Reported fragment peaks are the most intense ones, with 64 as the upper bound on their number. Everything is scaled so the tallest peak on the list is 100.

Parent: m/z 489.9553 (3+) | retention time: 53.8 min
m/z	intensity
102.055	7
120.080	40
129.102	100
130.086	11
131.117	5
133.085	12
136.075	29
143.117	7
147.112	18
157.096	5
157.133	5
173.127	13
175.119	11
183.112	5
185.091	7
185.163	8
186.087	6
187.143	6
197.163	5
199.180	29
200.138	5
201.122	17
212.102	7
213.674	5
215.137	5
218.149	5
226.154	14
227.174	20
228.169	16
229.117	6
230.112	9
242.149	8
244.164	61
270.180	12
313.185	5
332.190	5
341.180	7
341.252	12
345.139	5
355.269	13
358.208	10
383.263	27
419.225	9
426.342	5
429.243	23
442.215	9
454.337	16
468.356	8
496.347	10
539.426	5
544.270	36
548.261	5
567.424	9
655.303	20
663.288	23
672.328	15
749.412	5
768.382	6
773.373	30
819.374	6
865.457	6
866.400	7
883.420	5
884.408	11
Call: VKLLIQTQDANPK - secure
Intensity explained: 53%
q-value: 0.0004
Measured neutral mass: 1466.844 Da
Order not fixed by the main ion series: V1-K2
Marked peaks: 147.112: y1 | 244.164: y2 | 358.208: y3 | 429.243: y4 | 544.270: y5 | 672.328: y6 | 773.373: y7 | 228.169: b2 | 341.252: b3 | 454.337: b4 | 567.424: b5 | 129.102: y1-H2O | 130.086: y1-NH3 | 226.154: y2-H2O | 341.180: y3-NH3 | 655.303: y6-NH3 | 883.420: y8-H2O | 884.408: y8-NH3 | 442.215: y8-H2O²⁺ | 426.342: a4 | 539.426: a5 | 345.139: TQD internal | 355.269: KLL internal | 468.356: KLLI internal

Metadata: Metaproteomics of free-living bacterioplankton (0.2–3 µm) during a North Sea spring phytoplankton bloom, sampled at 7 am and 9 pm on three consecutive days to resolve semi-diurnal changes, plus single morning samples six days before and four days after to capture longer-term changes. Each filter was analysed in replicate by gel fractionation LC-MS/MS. enzyme=trypsin. Tandem mass spectra were obtained on Q Exactive by means of HCD fragmentation.